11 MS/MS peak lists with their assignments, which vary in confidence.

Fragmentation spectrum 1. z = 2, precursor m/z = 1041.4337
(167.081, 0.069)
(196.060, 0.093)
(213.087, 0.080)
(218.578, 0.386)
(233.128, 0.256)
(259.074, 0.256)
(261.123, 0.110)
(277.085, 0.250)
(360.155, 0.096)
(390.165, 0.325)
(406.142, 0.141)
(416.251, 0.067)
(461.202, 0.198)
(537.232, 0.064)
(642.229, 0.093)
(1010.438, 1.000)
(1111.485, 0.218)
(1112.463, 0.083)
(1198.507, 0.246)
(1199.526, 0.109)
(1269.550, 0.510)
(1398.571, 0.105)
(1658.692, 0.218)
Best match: EM[+15.9949]FPYEASTPTGISASC[+119.0041]R [0.35]; alternatively other [0.65]
Assigned peaks:
* 1010.438 = y9+
* 1269.550 = y12+
* 390.165 = internal PYE
* 233.128 = internal PY-CO
* 259.074 = b2-H2O+
* 277.085 = b2+
* 1198.507 = y11+
* 1111.485 = y10+
* 1658.692 = y15+
* 461.202 = internal PYEA
* 406.142 = b3-H2O+
* 261.123 = internal PY
* 1398.571 = y13+
* 360.155 = b3-CH4SO+
* 642.229 = y5+
* 213.087 = b2-CH4SO+
* 537.232 = internal FPYE

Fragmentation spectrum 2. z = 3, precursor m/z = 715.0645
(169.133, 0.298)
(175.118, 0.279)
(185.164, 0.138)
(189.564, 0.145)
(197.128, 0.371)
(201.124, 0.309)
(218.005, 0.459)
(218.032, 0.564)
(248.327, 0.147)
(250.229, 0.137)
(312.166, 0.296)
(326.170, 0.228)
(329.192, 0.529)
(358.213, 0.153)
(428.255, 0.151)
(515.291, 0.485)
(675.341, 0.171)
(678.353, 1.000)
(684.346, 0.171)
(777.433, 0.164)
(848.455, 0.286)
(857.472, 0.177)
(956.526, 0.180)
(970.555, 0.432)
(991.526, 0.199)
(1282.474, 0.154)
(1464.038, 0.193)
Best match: unidentified

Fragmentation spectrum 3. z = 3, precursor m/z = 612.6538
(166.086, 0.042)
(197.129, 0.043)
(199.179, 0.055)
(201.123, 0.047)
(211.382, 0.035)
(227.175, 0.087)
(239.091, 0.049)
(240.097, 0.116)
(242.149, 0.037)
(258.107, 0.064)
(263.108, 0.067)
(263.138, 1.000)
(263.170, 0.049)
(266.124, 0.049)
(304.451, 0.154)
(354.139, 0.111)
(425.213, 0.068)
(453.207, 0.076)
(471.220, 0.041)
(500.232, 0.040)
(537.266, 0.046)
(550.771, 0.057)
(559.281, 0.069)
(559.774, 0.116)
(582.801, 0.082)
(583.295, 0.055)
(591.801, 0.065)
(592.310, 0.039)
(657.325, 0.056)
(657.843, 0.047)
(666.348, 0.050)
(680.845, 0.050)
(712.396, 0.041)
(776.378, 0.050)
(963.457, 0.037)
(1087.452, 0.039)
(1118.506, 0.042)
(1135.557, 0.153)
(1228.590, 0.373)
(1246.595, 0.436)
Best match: EQNVLHM(+15.99)LHQILTPF [0.90]
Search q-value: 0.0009
Assigned peaks:
* 263.138 = y2+
* 1246.595 = b10+
* 1228.590 = b10-H2O+
* 240.097 = b2-H2O+
* 559.774 = b9++
* 354.139 = b3-H2O+
* 227.175 = internal IL
* 453.207 = b4-H2O+
* 258.107 = b2+
* 550.771 = b9-H2O++
* 199.179 = internal IL-CO
* 266.124 = internal HQ
* 166.086 = y1+
* 471.220 = b4+
* 242.149 = internal QI

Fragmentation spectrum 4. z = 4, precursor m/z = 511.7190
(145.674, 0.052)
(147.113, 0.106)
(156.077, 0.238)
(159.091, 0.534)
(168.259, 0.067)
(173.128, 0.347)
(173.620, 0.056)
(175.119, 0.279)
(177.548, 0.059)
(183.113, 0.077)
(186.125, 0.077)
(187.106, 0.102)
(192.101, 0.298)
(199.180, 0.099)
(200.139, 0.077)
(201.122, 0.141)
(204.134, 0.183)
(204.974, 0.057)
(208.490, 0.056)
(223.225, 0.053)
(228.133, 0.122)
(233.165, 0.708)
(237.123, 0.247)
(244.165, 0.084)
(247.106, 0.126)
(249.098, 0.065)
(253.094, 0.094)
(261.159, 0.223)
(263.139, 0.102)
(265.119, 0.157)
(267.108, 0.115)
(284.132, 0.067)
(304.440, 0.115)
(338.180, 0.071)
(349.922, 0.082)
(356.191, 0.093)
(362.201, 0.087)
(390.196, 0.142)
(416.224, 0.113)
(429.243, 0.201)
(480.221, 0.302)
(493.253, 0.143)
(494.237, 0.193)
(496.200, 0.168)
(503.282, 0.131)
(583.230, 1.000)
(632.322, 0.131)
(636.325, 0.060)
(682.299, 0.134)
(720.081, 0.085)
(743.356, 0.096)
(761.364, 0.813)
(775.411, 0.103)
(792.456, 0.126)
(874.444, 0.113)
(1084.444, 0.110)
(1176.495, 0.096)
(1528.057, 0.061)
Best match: YTVQDESHSEWVSC[+119.0041]VR [0.40]; alternatively other [0.60]
Assigned peaks:
* 583.230 = y4+
* 159.091 = immonium W
* 175.119 = y1+
* 237.123 = a2+
* 496.200 = y3+
* 265.119 = b2+
* 682.299 = y5+
* 247.106 = b2-H2O+
* 1084.444 = y8+

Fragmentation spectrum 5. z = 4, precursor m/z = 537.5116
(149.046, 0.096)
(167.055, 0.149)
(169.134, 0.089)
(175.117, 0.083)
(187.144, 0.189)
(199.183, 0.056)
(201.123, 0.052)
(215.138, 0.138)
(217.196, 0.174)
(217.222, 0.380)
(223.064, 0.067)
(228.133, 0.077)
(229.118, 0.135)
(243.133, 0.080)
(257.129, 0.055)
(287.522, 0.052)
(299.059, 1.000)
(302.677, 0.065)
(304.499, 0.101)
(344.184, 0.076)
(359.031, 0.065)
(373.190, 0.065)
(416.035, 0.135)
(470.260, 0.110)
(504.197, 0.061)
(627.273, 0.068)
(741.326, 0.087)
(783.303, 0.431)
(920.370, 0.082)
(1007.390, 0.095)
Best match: ELLNPVVEFVSHPSTTC[+119.0041]R [0.35]; alternatively other [0.65]
Assigned peaks:
* 783.303 = y6+
* 215.138 = a2+
* 470.260 = b4+
* 1007.390 = y8+
* 741.326 = y12++
* 175.117 = y1+
* 920.370 = y7+
* 243.133 = b2+
* 627.273 = y10++
* 504.197 = y8++

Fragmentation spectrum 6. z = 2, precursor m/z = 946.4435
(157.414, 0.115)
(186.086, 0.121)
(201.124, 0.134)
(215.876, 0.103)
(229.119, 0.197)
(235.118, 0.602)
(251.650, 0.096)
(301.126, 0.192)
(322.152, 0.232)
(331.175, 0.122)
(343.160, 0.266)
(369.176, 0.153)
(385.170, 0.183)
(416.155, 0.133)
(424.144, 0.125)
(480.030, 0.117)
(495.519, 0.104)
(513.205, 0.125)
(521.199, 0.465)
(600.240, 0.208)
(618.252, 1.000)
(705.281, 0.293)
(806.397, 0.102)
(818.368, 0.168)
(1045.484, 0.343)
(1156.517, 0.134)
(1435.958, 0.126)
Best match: LDNASAFQGAVISPHYDS [0.90]
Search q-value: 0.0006
Assigned peaks:
* 618.252 = y5+
* 235.118 = internal PH
* 521.199 = y4+
* 1045.484 = y10+
* 705.281 = y6+
* 343.160 = b3+
* 322.152 = internal SPH
* 600.240 = y5-H2O+
* 229.119 = b2+
* 818.368 = y7+
* 1156.517 = y11-NH3+
* 201.124 = a2+
* 416.155 = internal HYD
* 513.205 = internal PHYD
* 186.086 = internal NA

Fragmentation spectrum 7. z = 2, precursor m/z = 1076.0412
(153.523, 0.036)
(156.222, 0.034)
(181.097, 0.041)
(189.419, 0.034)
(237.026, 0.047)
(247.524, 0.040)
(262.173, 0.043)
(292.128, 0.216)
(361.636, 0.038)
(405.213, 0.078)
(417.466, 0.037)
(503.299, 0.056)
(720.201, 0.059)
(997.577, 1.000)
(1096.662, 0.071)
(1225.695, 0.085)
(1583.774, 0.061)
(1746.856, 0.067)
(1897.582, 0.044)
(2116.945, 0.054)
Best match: YQLYDNEEVPGGGIITGIGR [0.90]
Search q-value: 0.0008
Assigned peaks:
* 997.577 = y11+
* 292.128 = b2+
* 1225.695 = y13+
* 405.213 = b3+
* 1096.662 = y12+
* 1746.856 = y17+
* 1583.774 = y16+
* 503.299 = y5+

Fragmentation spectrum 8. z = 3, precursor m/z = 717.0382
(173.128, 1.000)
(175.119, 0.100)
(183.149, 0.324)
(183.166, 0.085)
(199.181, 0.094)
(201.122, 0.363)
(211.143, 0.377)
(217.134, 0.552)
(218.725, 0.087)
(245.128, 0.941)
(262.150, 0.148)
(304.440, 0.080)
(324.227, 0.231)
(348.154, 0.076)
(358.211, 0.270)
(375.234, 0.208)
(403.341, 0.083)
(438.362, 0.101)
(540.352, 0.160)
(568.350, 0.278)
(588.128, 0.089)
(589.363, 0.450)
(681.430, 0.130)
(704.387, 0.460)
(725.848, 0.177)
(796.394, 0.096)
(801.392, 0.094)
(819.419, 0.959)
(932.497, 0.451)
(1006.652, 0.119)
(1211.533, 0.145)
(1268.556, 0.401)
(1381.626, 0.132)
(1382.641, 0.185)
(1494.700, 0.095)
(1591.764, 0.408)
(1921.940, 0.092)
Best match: TVPFLPLLGGC[+119.0041]IDDTILSR [0.40]; alternatively other [0.60]
Assigned peaks:
* 173.128 = a2+
* 819.419 = y7+
* 245.128 = y2-NH3+
* 704.387 = y6+
* 932.497 = y8+
* 589.363 = y5+
* 1591.764 = y14+
* 1268.556 = y11+
* 211.143 = internal LP
* 201.122 = b2+
* 183.149 = internal LP-CO
* 568.350 = internal PFLPL
* 358.211 = y3-NH3+
* 324.227 = internal LPL
* 375.234 = y3+
* 1382.641 = y12+ iso1
* 262.150 = y2+
* 1211.533 = y10+
* 1381.626 = y12+
* 681.430 = internal PFLPLL
* 175.119 = y1+
* 796.394 = y14++
* 1494.700 = y13+
* 801.392 = y7-H2O+

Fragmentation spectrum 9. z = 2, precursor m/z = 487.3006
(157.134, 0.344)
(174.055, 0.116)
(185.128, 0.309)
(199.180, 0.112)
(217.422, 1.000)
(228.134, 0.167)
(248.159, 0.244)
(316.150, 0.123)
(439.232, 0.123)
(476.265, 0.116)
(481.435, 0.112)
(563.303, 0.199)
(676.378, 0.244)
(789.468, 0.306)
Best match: IALLSDLTK [0.95]
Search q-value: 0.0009
Assigned peaks:
* 157.134 = a2+
* 185.128 = b2+
* 789.468 = y7+
* 676.378 = y6+
* 248.159 = y2+
* 563.303 = y5+
* 316.150 = internal LSD
* 476.265 = y4+

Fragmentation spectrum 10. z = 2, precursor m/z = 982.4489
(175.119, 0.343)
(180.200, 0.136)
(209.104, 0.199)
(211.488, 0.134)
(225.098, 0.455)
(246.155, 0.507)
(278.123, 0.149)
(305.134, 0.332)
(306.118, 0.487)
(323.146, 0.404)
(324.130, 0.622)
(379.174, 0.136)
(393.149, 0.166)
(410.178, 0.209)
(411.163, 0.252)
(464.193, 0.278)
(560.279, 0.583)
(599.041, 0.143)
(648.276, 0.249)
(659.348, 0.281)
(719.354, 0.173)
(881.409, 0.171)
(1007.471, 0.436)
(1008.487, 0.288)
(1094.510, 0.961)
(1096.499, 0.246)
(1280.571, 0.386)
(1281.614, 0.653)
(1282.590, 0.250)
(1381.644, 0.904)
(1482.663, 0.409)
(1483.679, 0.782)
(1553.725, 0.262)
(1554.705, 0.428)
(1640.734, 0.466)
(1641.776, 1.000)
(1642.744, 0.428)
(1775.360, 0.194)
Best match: none found

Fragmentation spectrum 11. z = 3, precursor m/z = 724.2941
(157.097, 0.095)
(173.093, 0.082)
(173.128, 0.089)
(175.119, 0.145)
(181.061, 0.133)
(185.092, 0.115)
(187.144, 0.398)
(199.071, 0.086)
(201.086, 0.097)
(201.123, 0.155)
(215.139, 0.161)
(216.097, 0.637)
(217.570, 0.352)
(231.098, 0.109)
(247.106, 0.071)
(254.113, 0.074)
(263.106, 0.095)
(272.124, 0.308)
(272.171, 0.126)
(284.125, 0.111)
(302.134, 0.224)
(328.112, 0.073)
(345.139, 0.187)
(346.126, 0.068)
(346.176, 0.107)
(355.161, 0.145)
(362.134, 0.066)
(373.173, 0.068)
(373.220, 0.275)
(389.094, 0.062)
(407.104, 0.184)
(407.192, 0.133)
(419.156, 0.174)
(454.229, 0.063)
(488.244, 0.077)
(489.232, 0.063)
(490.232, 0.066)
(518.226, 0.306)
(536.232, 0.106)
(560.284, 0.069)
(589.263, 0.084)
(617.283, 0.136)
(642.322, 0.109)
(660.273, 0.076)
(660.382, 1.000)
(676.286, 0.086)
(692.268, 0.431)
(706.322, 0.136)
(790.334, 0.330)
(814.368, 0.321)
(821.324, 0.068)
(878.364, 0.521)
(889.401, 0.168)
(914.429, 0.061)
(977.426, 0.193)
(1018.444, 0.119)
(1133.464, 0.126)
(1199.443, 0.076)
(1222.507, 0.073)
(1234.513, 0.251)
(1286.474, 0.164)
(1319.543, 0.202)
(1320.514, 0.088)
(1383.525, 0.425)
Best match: SQEATEAAPSC[+119.0041]VGDM[+15.9949]ADTPR [0.40]; alternatively other [0.60]
Assigned peaks:
* 216.097 = b2+
* 878.364 = y8+
* 692.268 = y12++
* 1383.525 = y12+
* 814.368 = y8-CH4SO+
* 272.124 = internal EAA
* 373.220 = y3+
* 302.134 = internal EAT
* 977.426 = y9+
* 345.139 = b3+
* 407.104 = internal PSC[+119.0041]
* 419.156 = internal VGDM[+15.9949]
* 1286.474 = y11+
* 175.119 = y1+
* 706.322 = y6+
* 272.171 = y2+
* 284.125 = internal EAT-H2O
* 642.322 = y6-CH4SO+
* 199.071 = b2-NH3+
* 488.244 = y4+
* 1199.443 = y10+
* 660.273 = y12-CH4SO++
* 254.113 = internal EAA-H2O
* 328.112 = b3-NH3+
* 373.173 = internal ATEA
* 389.094 = internal PSC[+119.0041]-H2O

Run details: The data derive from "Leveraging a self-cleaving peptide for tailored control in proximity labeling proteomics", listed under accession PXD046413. Material from Homo sapiens was analysed. Digestion: trypsin. The instrument was Q Exactive HF. The software merged each recognised isotope cluster into one peak at charge 1.